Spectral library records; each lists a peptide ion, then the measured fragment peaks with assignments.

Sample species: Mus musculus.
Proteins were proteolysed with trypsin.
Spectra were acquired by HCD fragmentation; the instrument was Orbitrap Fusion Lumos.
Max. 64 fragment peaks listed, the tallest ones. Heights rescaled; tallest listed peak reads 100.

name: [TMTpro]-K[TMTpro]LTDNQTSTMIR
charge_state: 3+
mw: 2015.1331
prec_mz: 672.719
# Mass;RelativeIntensity [%];ion
149.13;6.8;
149.14;8.2;
149.15;19.8;
149.16;10.2;
149.17;9.6;
158.96;4.7;
175.12;31.7;y1
178.26;13.2;
178.27;5.2;
210.02;5.6;
230.17;26.7;
288.20;6.1;y2
305.21;10.5;tag ion
323.22;6.7;
360.76;35.3;
369.26;10.4;b1(2+)
388.29;6.4;
425.80;4.7;b2(2+)
451.32;17.0;
474.81;11.1;
476.33;4.5;b3(2+)
533.84;16.0;b4(2+)
565.39;6.4;
566.87;4.2;
582.40;5.8;
590.86;8.3;b5(2+)
607.32;5.4;y5
654.89;10.8;b6(2+)
658.05;5.2;
666.72;6.8;p-H2O(3+)
667.04;11.5;p-NH3(3+)
708.37;6.9;y6
748.93;8.7;b8(2+)
790.45;13.9;b9-H2O(2+)
799.45;8.8;b9(2+)
836.43;5.3;y7
856.47;4.5;b10-NH3(2+)
894.00;11.3;
911.55;4.9;
912.38;5.5;
920.00;6.2;
921.51;9.9;b11(2+)
922.50;15.5;
928.51;34.8;
928.90;4.9;
929.01;50.6;
930.01;75.9;
930.51;100.0;
944.00;4.8;
950.47;52.4;y8
1065.50;6.4;y9
1166.54;13.3;y10
1184.55;6.2;
1186.57;4.4;
1187.56;10.5;
1188.56;14.8;
1189.56;22.3;
1190.55;11.7;
1279.64;15.7;y11
1695.87;9.1;
1699.90;5.3;
1701.89;17.4;
1705.91;14.3;
1707.90;16.5;
//
How sure: 99%

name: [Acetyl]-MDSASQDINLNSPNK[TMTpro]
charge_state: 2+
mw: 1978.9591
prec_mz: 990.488
# Mass;RelativeIntensity [%];ion
117.78;2.6;
146.06;7.0;a1
154.17;3.3;
174.05;3.3;
174.06;20.6;b1
178.26;33.3;
178.27;3.5;
184.07;4.1;
185.06;7.6;
193.97;3.4;
200.14;3.8;int IN-CO
210.03;3.7;
216.10;8.6;int SQ
218.94;3.3;
228.10;5.1;
228.13;7.4;int IN
229.12;4.0;int DI
230.17;6.4;
237.30;3.8;
244.09;4.2;int QD
256.09;11.0;
289.09;21.5;b2
305.21;11.7;tag ion
331.13;24.0;int SQD
348.12;5.4;a3
358.11;50.3;b3-H2O
376.12;19.1;b3
388.29;10.7;
402.16;7.1;int ASQD
419.23;5.9;
429.14;53.3;b4-H2O
444.21;4.8;int SQDI
447.16;28.4;b4
451.32;30.0;y1
454.19;3.7;
484.71;3.9;
489.20;6.5;
516.18;4.9;b5-H2O
520.29;4.4;
534.19;11.5;b5
541.23;3.8;
565.36;12.5;y2
586.21;4.8;
604.22;8.7;
613.52;4.1;
644.23;4.0;b6-H2O
644.40;4.8;y3-H2O
661.41;8.6;
662.42;100.0;y3
731.44;4.0;y4-H2O
749.45;42.3;y4
759.26;8.6;b7-H2O
777.27;6.9;b7
830.58;4.0;
846.47;10.5;y5-NH3
863.50;22.6;y5
972.60;3.9;
976.58;12.7;y6
1073.59;6.4;y7-NH3
1090.62;19.9;y7
1117.48;4.8;b10
1203.70;4.3;y8
1842.20;4.6;
1960.28;4.0;
//
How sure: 99%